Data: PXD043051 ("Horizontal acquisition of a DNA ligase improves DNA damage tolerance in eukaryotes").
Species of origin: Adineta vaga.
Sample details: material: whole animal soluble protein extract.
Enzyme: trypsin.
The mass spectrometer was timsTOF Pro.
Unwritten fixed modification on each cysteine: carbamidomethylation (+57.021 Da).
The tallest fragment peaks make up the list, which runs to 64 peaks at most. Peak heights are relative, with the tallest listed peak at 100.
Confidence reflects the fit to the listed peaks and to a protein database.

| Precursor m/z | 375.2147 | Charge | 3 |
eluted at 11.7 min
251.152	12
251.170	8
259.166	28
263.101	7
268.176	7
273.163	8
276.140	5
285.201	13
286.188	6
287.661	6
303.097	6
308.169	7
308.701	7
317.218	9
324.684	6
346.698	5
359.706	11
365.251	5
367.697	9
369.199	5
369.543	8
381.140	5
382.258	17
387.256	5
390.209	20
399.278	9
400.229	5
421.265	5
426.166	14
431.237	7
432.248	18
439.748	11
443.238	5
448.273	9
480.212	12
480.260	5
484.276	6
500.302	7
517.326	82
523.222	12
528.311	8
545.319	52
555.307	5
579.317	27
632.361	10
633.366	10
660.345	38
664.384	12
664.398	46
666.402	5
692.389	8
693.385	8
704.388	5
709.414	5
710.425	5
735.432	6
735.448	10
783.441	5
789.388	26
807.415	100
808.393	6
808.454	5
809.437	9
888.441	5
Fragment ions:
- y3, 317.218
- y4, 432.248
- y5, 579.317
- b5, 545.319
- b5^2, 273.163
- b6, 692.389
- b6^2, 346.698
- b7, 807.415
- b9-H2O^2, 480.260
- a5, 517.326
- a6, 664.398
Top candidate: FRAGLFDLGK
Match probability: 0.85
Mods: none
Elemental formula: C53H82N14O13
Calculated mass: 1122.6186 Da
Precursor error: +3.3 ppm
Share of listed intensity explained: 42%
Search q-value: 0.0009
Observed mass: 1122.622 Da
Order not shown by the fragments: F1-L5, L8-K10